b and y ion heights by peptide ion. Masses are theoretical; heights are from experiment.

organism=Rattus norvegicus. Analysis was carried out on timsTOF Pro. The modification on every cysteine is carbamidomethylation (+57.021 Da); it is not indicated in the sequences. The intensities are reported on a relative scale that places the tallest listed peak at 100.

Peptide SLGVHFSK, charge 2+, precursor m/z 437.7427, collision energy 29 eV
[258.145,100%] b3
[381.213,63%] y3
[494.272,47%] b5
[518.272,47%] y4
[617.341,62%] y5
[674.362,91%] y6
[728.373,8%] b7
[787.446,37%] y7

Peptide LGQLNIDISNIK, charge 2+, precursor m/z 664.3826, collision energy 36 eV
[299.171,26%] b3
[412.255,57%] b4
[461.272,60%] y4
[526.298,26%] b5
[574.356,25%] y5
[639.382,30%] b6
[689.383,58%] y6
[754.409,26%] b7
[802.467,88%] y7
[867.493,11%] b8
[916.510,100%] y8
[1029.594,54%] y9
[1068.568,12%] b10
[1157.652,5%] y10
[1214.674,16%] y11

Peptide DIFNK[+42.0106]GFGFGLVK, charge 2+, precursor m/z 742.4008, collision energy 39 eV
[229.118,38%] b2
[246.181,32%] y2
[359.265,9%] y3
[376.187,32%] b3
[416.287,45%] y4
[490.230,23%] b4
[563.355,39%] y5
[620.377,31%] y6
[660.335,38%] b5
[717.357,27%] b6
[767.445,32%] y7
[824.466,100%] y8
[864.425,5%] b7
[921.446,19%] b8
[994.572,40%] y9
[1068.515,25%] b9
[1108.615,36%] y10
[1125.536,24%] b10
[1255.683,17%] y11
[1337.689,30%] b12

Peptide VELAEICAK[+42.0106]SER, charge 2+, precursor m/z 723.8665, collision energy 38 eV
[229.118,29%] b2
[304.162,22%] y2
[342.202,33%] b3
[391.194,40%] y3
[413.239,32%] b4
[542.282,24%] b5
[561.299,52%] y4
[632.336,68%] y5
[655.366,37%] b6
[792.367,100%] y6
[886.434,22%] b8
[905.451,68%] y7
[1034.494,41%] y8
[1105.531,42%] y9
[1218.615,8%] y10
[1347.657,14%] y11

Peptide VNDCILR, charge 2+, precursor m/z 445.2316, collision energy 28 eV
[214.119,16%] b2
[288.203,25%] y2
[329.146,27%] b3
[401.287,43%] y3
[561.318,29%] y4
[676.345,42%] y5
[790.388,100%] y6

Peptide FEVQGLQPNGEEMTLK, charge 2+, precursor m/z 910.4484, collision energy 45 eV
[277.118,100%] b2
[361.245,33%] y3
[376.187,28%] b3
[504.245,10%] b4
[561.267,42%] b5
[621.328,53%] y5
[674.351,35%] b6
[802.409,35%] b7
[807.392,12%] y7
[921.435,30%] y8
[1018.487,38%] y9
[1146.546,26%] y10
[1259.630,28%] y11
[1316.651,18%] y12
[1444.710,39%] y13
[1543.778,15%] y14

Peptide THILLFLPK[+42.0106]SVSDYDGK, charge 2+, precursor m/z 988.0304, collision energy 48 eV
[239.114,56%] b2
[352.198,54%] b3
[465.282,100%] b4
[482.225,83%] y4
[578.366,80%] b5
[597.251,49%] y5
[684.284,42%] y6
[725.434,99%] b6
[783.352,48%] y7
[838.519,65%] b7
[870.384,52%] y8
[935.571,13%] b8
[1040.490,45%] y9
[1137.542,92%] y10
[1250.626,19%] y11
[1397.695,29%] y12
[1510.779,9%] y13
[1623.863,34%] y14

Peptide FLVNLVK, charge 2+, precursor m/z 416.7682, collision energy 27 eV
[246.181,57%] y2
[261.160,62%] b2
[359.265,48%] y3
[360.228,25%] b3
[473.308,96%] y4
[474.271,20%] b4
[572.377,100%] y5
[587.355,32%] b5
[685.461,31%] y6

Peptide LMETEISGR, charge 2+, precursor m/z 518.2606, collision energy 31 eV
[319.172,81%] y3
[374.174,72%] b3
[432.257,67%] y4
[561.299,100%] y5
[604.265,82%] b5
[662.347,88%] y6
[791.389,65%] y7
[922.430,54%] y8